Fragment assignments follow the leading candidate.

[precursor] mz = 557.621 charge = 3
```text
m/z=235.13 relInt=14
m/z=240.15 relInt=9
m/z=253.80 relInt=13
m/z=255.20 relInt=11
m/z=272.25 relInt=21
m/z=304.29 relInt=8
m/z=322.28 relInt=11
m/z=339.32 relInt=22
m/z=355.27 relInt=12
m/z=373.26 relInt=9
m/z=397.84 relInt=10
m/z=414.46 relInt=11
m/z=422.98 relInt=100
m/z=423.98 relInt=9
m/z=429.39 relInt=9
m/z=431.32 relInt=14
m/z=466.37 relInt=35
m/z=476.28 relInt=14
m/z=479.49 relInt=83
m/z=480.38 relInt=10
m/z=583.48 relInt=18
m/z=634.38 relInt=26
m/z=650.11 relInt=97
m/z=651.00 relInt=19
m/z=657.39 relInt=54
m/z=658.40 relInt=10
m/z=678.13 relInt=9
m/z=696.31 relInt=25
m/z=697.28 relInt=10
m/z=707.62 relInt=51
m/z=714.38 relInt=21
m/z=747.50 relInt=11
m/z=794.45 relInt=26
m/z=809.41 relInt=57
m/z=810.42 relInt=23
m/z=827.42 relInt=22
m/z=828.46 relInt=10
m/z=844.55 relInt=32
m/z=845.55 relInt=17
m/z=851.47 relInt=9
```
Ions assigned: y2 (272.25), y4(2+) (253.80), y5 (634.38), y6 (747.50), y7 (844.55), y7(2+) (422.98), y8(2+) (479.49), y11(2+) (650.11), y12(2+) (707.62), b3 (373.26), b6 (714.38), b7 (827.42), b10(2+) (583.48), y2-NH3 (255.20), b2-H2O (240.15), b3-H2O (355.27), b6-H2O (696.31), b7-H2O (809.41), b7-H2O M+1 (810.42), b7 M+1 (828.46), y7 M+1 (845.55)
Interpretation: EKDPEDIPLQPHPR (secure, 99%)
Mods: none | Backbone bonds with an ion: 8 of 13 | Source protein: TIGR03545 family protein (B9G79_04545, A0A1Z3N5Z5) | Residues: 347-360 | Organism: Bdellovibrio bacteriovorus | Measured neutral mass: 1669.841 Da

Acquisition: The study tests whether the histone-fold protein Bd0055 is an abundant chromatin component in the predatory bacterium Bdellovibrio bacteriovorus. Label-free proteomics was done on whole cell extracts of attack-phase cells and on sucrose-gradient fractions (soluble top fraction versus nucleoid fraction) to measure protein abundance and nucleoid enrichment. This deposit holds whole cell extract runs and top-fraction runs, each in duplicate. Experimental condition: organism: Bdellovibrio bacteriovorus; material: cells; extract: sucrose gradient top fraction (soluble cytosolic proteins); method: LTQ Orbitrap Velos, CID, 120 min stepped gradient. The proteins were cleaved with trypsin. The fragments were produced by CID. Fragment m/z values are accurate only to about 0.5.